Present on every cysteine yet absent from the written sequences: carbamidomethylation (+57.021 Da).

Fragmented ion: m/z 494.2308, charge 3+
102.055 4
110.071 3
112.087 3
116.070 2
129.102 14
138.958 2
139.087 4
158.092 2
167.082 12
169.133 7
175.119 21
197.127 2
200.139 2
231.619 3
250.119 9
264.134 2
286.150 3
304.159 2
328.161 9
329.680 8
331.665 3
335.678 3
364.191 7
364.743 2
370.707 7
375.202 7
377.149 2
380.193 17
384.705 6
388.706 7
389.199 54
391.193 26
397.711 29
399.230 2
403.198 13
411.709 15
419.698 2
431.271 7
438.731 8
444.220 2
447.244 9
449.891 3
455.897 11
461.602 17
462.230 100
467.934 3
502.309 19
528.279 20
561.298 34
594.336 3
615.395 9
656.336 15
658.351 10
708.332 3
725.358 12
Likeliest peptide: ERIEQS(ph)PVASER
Probability correct: 0.99
Could also be: -
Modifications: phosphorylation on S6 | Elemental formula: C57H98N19O25P | Calculated mass: 1479.6719 Da | Mass error: -0.9 ppm | Explained intensity: 50% | Organism: Caenorhabditis elegans | Precursor neutral mass: 1479.671 Da | Stretches of unproven order: E1-R2
Annotated peaks: 175.12 y1 | 304.16 y2 | 391.19 y3 | 462.23 y4 | 231.62 y4++ | 561.30 y5 | 658.35 y6 | 329.68 y6++ | 286.15 b2 | 399.23 b3 | 528.28 b4 | 656.34 b5 | 158.09 y1-NH3 | 444.22 y4-H2O | 364.19 y7-H3PO4++ | 725.36 b6-H3PO4 | 411.71 b7-H3PO4++ | 102.06 a1 | 169.13 PV-CO internal | 197.13 PV internal | 112.09 immonium R-NH3

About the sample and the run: The sample under study is from Caenorhabditis elegans. Sample details: material: whole animals, neuronal proteins labelled by TurboID; genotype: pan-neuronal pkc-1(A160E) gain of function; pan-neuronal TurboID; time: young adult; extract: streptavidin-enriched proteins, phosphopeptides. Digestion was done with trypsin. The peptide ions were fragmented by HCD; the mass spectrometer was Q Exactive HF.